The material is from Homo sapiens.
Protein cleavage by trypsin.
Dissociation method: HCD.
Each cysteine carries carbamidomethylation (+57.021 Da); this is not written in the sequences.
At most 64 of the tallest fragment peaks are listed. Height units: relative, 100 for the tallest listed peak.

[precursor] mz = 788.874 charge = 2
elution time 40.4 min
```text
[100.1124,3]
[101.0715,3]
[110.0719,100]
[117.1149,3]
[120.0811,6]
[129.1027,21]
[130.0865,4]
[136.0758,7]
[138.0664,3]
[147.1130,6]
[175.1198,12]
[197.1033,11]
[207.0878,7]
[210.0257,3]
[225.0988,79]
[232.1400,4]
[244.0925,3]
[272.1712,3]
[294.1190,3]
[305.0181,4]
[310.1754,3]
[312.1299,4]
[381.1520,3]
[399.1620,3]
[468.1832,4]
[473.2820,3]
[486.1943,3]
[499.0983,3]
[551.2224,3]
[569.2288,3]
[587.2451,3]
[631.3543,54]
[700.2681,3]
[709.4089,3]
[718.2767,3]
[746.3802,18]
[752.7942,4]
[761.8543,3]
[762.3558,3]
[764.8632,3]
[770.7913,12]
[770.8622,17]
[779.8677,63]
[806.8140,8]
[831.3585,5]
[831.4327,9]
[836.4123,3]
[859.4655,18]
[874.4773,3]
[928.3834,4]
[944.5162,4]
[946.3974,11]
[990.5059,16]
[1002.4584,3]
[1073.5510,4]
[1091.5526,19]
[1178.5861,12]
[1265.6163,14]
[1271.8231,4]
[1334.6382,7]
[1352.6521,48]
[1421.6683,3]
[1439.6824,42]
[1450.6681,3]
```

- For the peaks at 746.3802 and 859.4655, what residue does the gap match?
  Gap: 113.0853 | Match: leucine or isoleucine (L/I) | Residue mass: 113.0841

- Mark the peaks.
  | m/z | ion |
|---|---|
| 110.0719 | imm. H |
| 225.0988 | b2 |
| 779.8677 | precursor-H2O 2+ |
| 631.3543 | y7 |
| 1352.6521 | y14 |
| 1439.6824 | y15 |
| 1091.5526 | y11 |
| 746.3802 | y8 |
| 859.4655 | y9 |
| 990.5059 | y10 |
| 1265.6163 | y13 |
| 175.1198 | y1 |
| 1178.5861 | y12 |
| 946.3974 | b9 |
| 197.1033 | a2 |
| 1334.6382 | y14-H2O |
| 207.0878 | b2-H2O |
| 831.3585 | b8 |
| 232.1400 | y2 |
| 1073.5510 | y11-H2O |
| 312.1299 | b3 |
| 928.3834 | b9-H2O |
| 468.1832 | b5-H2O |
| 294.1190 | b3-H2O |
| 381.1520 | b4-H2O |
| 486.1943 | b5 |
| 587.2451 | b6 |
| 1421.6683 | y15-H2O |
| 700.2681 | b7-H2O |
| 473.2820 | y5 |
| 718.2767 | b7 |
| 569.2288 | b6-H2O |
| 399.1620 | b4 |

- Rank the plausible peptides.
  HSSSSTMLDGTGALGR
Est. probability: 99%

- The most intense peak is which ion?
  The peak at m/z 110.0719 comes from imm. H, that is, the immonium ion of histidine.